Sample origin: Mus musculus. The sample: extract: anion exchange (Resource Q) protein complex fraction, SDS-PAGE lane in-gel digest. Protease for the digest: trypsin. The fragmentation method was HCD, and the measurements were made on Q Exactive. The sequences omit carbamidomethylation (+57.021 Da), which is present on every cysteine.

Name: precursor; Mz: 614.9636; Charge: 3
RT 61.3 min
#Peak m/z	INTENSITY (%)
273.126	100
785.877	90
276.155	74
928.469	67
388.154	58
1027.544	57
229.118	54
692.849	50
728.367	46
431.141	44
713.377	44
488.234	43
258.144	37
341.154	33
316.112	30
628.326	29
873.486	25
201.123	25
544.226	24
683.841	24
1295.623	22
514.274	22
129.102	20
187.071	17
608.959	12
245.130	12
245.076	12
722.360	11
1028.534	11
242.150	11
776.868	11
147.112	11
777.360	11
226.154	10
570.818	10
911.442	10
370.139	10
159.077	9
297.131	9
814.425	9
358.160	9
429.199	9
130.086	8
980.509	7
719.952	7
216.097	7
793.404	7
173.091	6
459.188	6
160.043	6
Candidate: (fo)-MLDAEDIVNTPKPDEK
Probability correct: 75%
Neutral mass: 1841.869 Da
Labelled peaks: 147.112 -> y1 | 276.155 -> y2 | 488.234 -> y4 | 713.377 -> y6 | 814.425 -> y7 | 928.469 -> y8 | 1027.544 -> y9 | 514.274 -> y9(2+) | 570.818 -> y10(2+) | 628.326 -> y11(2+) | 692.849 -> y12(2+) | 728.367 -> y13(2+) | 785.877 -> y14(2+) | 160.043 -> b1 | 273.126 -> b2 | 388.154 -> b3 | 459.188 -> b4 | 129.102 -> y1-18 | 130.086 -> y1-17 | 258.144 -> y2-18 | 911.442 -> y8-17 | 683.841 -> y12-18(2+) | 776.868 -> y14-18(2+) | 777.360 -> y14-17(2+) | 370.139 -> b3-18 | 245.130 -> a2 | 608.959 -> prec-18(3+) | 159.077 -> internal DA-28 | 187.071 -> internal DA | 201.123 -> internal LD-28 | 216.097 -> internal NT | 226.154 -> internal PK | 229.118 -> internal LD | 245.076 -> internal ED | 316.112 -> internal DAE | 358.160 -> internal EDI | 429.199 -> internal LDAE | 431.141 -> internal DAED